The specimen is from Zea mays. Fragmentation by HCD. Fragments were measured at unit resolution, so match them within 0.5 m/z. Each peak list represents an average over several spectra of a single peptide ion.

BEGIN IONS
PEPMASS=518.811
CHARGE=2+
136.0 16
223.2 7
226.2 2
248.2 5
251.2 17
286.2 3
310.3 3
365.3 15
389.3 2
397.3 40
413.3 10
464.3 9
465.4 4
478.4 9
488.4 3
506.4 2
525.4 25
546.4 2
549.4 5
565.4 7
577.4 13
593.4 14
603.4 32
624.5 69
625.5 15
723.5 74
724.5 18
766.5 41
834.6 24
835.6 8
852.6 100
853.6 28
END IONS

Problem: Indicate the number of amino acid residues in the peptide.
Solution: 9 residues in total.

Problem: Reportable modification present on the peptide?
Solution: No modifications to list.

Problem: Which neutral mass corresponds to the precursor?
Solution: The expression (m/z − 1.00728) × 2 evaluates to 1035.607 Da.

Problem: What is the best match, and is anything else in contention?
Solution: ALEVVQHLK, near certain, 99%

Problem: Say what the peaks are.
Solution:
m/z 286.2: a3
m/z 389.3: b7++
m/z 397.3: y3
m/z 413.3: b4
m/z 525.4: y4
m/z 624.5: y5
m/z 625.5: y5 isotope
m/z 723.5: y6
m/z 724.5: y6 isotope
m/z 834.6: y7-H2O
m/z 852.6: y7
m/z 853.6: y7 isotope

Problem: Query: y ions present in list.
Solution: y3, y4, y5, y6 and y7.

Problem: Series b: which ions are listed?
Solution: b4 and b7.